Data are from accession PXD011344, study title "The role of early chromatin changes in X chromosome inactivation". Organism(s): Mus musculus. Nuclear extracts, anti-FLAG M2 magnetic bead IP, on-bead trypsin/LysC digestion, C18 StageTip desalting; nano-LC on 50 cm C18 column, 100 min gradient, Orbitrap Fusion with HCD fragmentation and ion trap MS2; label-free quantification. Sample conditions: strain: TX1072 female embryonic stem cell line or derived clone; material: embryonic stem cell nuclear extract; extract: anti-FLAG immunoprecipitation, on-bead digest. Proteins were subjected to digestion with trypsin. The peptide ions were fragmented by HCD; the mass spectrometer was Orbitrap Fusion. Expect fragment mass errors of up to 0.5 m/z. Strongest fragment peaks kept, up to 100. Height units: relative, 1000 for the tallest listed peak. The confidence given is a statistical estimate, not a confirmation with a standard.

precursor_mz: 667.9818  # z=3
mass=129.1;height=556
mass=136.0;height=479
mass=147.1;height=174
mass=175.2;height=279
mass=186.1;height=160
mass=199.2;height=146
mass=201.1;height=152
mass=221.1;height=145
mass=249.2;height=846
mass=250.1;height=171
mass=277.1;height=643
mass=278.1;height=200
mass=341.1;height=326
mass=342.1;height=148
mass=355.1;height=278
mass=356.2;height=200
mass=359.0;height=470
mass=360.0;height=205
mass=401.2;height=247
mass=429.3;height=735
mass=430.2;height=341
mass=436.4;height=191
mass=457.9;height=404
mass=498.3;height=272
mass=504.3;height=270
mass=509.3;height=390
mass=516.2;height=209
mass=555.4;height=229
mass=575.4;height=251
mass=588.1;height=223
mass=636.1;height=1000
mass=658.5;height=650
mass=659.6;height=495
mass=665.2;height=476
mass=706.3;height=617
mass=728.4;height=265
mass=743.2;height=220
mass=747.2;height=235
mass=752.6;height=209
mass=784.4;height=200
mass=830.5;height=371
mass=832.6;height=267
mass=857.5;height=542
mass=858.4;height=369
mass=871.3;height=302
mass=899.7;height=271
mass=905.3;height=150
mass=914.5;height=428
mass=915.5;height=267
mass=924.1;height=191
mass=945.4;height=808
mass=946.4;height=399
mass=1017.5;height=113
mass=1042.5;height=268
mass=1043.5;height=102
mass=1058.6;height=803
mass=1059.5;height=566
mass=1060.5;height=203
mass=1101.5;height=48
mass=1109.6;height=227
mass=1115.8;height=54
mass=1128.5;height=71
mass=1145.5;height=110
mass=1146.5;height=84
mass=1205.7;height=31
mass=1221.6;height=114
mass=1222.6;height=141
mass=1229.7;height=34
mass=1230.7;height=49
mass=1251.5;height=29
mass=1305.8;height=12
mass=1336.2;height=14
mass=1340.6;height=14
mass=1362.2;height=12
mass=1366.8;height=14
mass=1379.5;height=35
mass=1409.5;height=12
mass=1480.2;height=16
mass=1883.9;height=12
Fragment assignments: y9++ at 429.3, y1-H2O at 129.1, y9 at 857.5, y15++ at 665.2, y10 at 914.5, y10++ at 457.9, b11++ at 509.3, y9 M+1 at 858.4, b9-H2O at 871.3, b20++ at 899.7, y5 at 504.3, y12 at 1042.5, y10 M+1 at 915.5, y6 at 575.4, y8-NH3 at 743.2, b8-H2O at 784.4, y1 at 147.1, y2-H2O or b4++ at 186.1, b11 at 1017.5, b13 at 1145.5, y12 M+1 at 1043.5, b13 M+1 at 1146.5, b13-NH3 at 1128.5
Sequence: APCVSESQSAGAGPANAATQGK, strong, 85%; none of these, very weak, 15%
Elemental formula: C80H132N26O32S
Calculated monoisotopic mass: 2000.9222 Da
Precursor error: +0.7 ppm
Explained intensity: 32%
Bond coverage: 9 of 21
Protein match: PALM2-AKAP2 fusion protein (Pakap, O54931)
Location: 610-631
Residues the ladder does not order: A1-S7, Q8-A10, P14-N16, A18-Q20